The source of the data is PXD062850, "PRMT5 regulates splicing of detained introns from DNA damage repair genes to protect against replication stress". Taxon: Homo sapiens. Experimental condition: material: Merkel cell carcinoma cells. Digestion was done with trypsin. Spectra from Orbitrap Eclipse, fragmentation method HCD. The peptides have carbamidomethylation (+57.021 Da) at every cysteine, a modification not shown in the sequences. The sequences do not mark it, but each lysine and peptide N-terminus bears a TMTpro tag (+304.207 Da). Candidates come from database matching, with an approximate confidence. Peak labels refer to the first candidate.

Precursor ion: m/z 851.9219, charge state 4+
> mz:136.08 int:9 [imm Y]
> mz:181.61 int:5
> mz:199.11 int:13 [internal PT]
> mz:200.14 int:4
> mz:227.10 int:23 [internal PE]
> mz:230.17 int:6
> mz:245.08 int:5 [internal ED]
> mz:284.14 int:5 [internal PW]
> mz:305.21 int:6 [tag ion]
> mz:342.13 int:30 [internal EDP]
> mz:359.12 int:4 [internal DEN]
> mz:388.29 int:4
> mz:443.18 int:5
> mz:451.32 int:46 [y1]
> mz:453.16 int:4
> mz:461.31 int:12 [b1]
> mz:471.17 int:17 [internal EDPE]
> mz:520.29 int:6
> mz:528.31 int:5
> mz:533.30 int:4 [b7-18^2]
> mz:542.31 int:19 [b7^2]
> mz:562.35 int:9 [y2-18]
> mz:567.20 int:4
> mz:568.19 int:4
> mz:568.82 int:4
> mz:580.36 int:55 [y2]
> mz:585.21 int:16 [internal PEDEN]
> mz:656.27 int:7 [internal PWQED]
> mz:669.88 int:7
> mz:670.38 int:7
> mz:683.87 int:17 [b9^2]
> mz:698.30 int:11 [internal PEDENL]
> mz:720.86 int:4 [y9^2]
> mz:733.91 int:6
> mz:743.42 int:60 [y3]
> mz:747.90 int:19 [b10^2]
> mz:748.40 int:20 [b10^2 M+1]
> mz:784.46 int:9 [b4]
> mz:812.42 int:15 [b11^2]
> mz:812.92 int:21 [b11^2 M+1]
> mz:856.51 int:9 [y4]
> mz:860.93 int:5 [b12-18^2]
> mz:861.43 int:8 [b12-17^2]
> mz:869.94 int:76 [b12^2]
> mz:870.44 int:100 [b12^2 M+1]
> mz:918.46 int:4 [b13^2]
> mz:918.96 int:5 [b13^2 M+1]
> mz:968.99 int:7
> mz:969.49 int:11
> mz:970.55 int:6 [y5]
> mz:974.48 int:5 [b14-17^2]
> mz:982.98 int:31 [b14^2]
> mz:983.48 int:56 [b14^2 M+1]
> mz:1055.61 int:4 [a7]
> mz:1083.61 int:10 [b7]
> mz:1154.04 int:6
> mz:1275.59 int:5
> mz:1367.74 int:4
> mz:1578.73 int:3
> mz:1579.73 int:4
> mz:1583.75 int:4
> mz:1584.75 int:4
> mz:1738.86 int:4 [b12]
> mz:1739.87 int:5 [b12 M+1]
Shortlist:
1. RPPEPTTPWQEDPEPEDENLYEK [confident]
Mods: only the fixed ones
Calculated monoisotopic mass: 3403.6705 Da
Mass error: -3.5 ppm
Cleavages seen: 14 of 22
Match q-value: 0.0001
Source protein: NADH dehydrogenase [ubiquinone] 1 beta subcomplex subunit 11, mitochondrial (NDUFB11, Q9NX14)
Position in protein: 47-69
Protein's organism: Homo sapiens